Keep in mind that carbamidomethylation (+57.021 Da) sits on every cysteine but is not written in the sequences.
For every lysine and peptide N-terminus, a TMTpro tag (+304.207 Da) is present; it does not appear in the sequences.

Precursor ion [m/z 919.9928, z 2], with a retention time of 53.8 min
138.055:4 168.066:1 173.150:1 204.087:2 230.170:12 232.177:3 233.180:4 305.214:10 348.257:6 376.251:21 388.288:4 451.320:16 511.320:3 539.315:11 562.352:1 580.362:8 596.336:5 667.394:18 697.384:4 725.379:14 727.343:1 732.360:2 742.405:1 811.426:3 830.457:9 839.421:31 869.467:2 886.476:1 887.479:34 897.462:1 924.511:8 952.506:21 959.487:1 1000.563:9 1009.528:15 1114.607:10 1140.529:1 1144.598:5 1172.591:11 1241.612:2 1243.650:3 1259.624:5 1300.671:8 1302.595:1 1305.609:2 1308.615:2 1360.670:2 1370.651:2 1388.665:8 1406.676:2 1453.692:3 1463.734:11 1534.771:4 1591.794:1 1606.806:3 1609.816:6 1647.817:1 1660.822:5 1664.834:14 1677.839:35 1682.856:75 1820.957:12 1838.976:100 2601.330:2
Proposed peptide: AYGENIGYSEK
P(correct): 99%
Mods: only the fixed ones
Error: +0.2 ppm
Intensity explained: 67%
Protein: Sodium/potassium-transporting ATPase subunit beta-1 (Atp1b1, P07340)
Position in protein: 279-289
Stretches of unproven order: none
Assignments: whole tag = 305.214 | a1 = 348.257 | b1 = 376.251 | y1 = 451.320 | a2 = 511.320 | b2 = 539.315 | y2-H2O = 562.352 | y2 = 580.362 | b3 = 596.336 | y3 = 667.394 | a4 = 697.384 | b4 = 725.379 | a5 = 811.426 | y4 = 830.457 | b5 = 839.421 | y5-H2O = 869.467 | y5 = 887.479 | a6 = 924.511 | b6 = 952.506 | y6 = 1000.563 | b7 = 1009.528 | y7 = 1114.607 | a8 = 1144.598 | b8 = 1172.591 | b9-H2O = 1241.612 | y8 = 1243.650 | b9 = 1259.624 | y9 = 1300.671 | a10 = 1360.670 | b10-H2O = 1370.651 | b10 = 1388.665 | y10 = 1463.734 | p = 1838.976

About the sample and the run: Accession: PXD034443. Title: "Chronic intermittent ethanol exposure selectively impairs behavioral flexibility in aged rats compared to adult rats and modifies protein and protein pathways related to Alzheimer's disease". Biological source: Rattus norvegicus. enzyme=trypsin. The experiment used Q Exactive HF as its mass spectrometer.